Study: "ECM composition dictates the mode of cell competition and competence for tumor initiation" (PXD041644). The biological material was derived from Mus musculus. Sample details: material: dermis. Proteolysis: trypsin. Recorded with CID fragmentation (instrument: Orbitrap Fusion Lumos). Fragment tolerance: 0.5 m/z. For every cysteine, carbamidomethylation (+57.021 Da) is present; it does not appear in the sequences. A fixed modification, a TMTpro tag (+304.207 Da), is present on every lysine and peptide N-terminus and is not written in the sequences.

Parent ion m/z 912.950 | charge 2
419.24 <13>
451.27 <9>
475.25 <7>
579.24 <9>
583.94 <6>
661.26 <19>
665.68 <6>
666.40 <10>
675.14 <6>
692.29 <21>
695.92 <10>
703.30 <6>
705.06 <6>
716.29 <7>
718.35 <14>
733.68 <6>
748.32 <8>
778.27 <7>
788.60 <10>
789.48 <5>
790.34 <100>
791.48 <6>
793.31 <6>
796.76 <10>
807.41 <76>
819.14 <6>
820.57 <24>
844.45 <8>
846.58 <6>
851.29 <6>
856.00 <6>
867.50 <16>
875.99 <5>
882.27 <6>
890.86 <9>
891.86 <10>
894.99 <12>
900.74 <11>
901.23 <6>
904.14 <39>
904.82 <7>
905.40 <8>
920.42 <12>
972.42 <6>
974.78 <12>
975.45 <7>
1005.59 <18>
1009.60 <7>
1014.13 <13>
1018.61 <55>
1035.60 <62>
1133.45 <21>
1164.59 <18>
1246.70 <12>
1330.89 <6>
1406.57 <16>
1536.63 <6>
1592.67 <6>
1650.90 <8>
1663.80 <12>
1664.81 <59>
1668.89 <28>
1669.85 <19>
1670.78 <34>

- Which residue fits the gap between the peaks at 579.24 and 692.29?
  For a gap of 113.05, the match is leucine or isoleucine (L/I), with residue mass 113.08.

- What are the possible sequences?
  NCIDIDECLVNR 99%

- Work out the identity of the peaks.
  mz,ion
661.26,y5
790.34,y6
905.40,y7
1018.61,y8
1133.45,y9
1246.70,y10
1406.57,y11
419.24,b1
579.24,b2
692.29,b3
807.41,b4
920.42,b5
1035.60,b6
1164.59,b7
1536.63,b10
904.14,prec-H2O(2+)
791.48,y6 iso1

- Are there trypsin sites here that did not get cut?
  The peptide contains none.

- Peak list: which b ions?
  b1, b2, b3, b4, b5, b6, b7 and b10.

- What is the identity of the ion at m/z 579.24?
  m/z 579.24 is identified as b2, representing the first 2 residues (NC), charge 1+.